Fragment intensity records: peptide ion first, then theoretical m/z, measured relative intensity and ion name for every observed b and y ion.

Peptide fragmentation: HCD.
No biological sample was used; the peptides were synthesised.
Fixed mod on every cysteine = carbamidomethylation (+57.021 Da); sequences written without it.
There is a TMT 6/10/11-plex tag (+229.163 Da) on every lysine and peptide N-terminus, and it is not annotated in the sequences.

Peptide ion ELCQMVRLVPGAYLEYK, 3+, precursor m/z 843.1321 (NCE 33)
679.878 : 100 (b9 2+)
539.339 : 83 (y2)
1169.640 : 66 (y8)
376.276 : 61 (y1)
995.029 : 51 (b15 2+)
359.213 : 43 (b1)
585.324 : 41 (y8 2+)
668.382 : 41 (y3)
630.344 : 39 (b8 2+)
573.802 : 38 (b7 2+)
792.434 : 38 (b12 2+)
781.466 : 31 (y4)
873.965 : 28 (b13 2+)
930.507 : 28 (b14 2+)
891.427 : 25 (b5)
1085.092 : 24 (y16 2+)
1028.550 : 20 (y15 2+)
472.297 : 19 (b2)
760.386 : 19 (b4)
944.529 : 18 (y5)
632.328 : 13 (b3)
728.404 : 13 (b10 2+)
1076.560 : 11 (b16 2+)
990.495 : 10 (b6)

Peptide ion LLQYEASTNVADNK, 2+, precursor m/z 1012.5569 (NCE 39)
343.254 : 100 (b1)
490.319 : 77 (y2)
456.338 : 59 (b2)
584.397 : 53 (b3)
376.276 : 27 (y1)
876.503 : 22 (b5)
676.383 : 20 (y4)
605.346 : 16 (y3)
747.460 : 15 (b4)
947.540 : 9 (b6)
775.451 : 6 (y5)
889.494 : 5 (y6)
1034.572 : 5 (b7)
1077.574 : 5 (y8)
1249.663 : 5 (b9)
990.542 : 4 (y7)
1148.611 : 4 (y9)
1277.653 : 3 (y10)
1135.620 : 2 (b8)
1348.731 : 2 (b10)
1440.717 : 1 (y11)
1534.795 : 1 (b12)

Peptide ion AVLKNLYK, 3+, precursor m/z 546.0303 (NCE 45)
301.207 : 100 (b1)
400.276 : 86 (b2)
376.276 : 54 (y1)
539.339 : 45 (y2)
513.360 : 38 (b3)
492.834 : 30 (b5 2+)
766.466 : 28 (y4)
652.423 : 21 (y3)
435.812 : 13 (b4 2+)
618.908 : 7 (y6 2+)
562.366 : 6 (y5 2+)
668.442 : 6 (y7 2+)
984.661 : 4 (b5)
1123.724 : 4 (y5)
630.908 : 3 (b7 2+)
870.618 : 2 (b4)